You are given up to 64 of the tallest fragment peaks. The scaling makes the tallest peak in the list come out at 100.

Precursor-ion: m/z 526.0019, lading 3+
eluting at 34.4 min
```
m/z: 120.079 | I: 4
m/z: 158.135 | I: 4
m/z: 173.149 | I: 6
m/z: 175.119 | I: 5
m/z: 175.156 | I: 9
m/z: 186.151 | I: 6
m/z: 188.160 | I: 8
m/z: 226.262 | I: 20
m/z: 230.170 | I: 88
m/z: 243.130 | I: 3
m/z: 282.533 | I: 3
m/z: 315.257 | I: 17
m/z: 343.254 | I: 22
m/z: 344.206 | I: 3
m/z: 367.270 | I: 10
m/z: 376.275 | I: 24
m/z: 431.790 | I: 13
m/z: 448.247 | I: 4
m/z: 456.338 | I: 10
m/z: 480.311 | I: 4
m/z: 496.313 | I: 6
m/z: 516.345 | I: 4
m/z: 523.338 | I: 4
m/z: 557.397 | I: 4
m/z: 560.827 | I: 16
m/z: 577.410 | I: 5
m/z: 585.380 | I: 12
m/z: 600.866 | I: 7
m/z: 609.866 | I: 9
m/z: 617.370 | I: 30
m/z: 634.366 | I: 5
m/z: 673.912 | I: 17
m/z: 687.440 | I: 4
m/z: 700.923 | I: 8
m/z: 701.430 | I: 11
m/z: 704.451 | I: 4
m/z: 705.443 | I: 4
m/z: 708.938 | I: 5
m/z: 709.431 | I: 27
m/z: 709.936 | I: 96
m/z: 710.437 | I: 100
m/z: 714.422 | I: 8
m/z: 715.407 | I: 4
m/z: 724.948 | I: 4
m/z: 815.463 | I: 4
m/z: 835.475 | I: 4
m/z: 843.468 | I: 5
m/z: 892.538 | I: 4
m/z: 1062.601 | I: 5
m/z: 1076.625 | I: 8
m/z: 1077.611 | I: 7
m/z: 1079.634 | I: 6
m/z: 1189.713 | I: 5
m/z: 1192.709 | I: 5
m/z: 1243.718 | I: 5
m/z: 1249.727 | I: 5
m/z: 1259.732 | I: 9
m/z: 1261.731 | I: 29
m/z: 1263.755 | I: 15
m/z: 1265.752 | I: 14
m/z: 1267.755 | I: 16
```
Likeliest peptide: [TMT6plex]-LLEEEK[TMT6plex]K[TMT6plex] (0.50) or [TMT6plex]-IIEEEK[TMT6plex]K[TMT6plex] (0.50)
I/L variants: identical fragment masses.
Precursor neutral mass: 1574.984 Da
Peaks accounted for (first sequence): 230.170 [intact tag]; 315.257 [a1]; 343.254 [b1]; 367.270 [y2^2+]; 376.275 [y1]; 431.790 [y3^2+]; 456.338 [b2]; 496.313 [y4^2+]; 560.827 [y5^2+]; 585.380 [b3]; 600.866 [b6^2+]; 617.370 [y6^2+]; 714.422 [b4]; 843.468 [b5]

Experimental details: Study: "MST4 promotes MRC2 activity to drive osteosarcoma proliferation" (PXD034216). Source species: Homo sapiens. Recorded for this sample: strain: SaOS-2; material: osteosarcoma cells; tmt mix: MST4 overexpression and empty vector control, three replicates each. The peptides come from proteins digested with trypsin. Fragmentation: HCD; instrument: Orbitrap Fusion.